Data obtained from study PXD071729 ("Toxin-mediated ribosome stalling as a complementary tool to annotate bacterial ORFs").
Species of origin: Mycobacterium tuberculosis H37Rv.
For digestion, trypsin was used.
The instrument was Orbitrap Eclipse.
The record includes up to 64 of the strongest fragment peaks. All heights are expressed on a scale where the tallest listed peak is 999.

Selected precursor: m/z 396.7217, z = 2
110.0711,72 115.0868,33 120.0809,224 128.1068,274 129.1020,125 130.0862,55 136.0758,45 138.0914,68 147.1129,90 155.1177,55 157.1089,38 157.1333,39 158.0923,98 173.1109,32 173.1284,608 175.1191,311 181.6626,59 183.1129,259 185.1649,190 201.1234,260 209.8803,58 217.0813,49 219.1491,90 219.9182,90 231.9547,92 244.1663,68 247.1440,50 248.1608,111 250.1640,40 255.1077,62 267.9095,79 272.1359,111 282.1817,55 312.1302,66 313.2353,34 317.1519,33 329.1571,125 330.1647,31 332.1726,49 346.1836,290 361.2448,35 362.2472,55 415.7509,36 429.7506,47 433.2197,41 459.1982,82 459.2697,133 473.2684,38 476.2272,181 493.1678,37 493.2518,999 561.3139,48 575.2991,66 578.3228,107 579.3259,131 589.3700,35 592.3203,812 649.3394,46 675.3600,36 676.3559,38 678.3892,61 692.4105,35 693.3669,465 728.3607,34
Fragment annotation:
mz,ion
175.1191,y1
346.1836,y3
493.2518,y4
592.3203,y5
693.3669,y6
201.1234,b2
157.1089,y1-18
158.0923,y1-17
272.1359,y2-17
329.1571,y3-17
476.2272,y4-17
575.2991,y5-17
675.3600,y6-18
183.1129,b2-18
282.1817,b3-18
173.1284,a2
219.1491,int(VF-28)
247.1440,int(VF)
120.0809,imm. F
Putative peptide: VTVFGNR
Confidence in the match: 0.99
Theoretical neutral mass: 791.4290 Da; Intensity explained: 63%; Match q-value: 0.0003; Order not fixed by the main ion series: G5-N6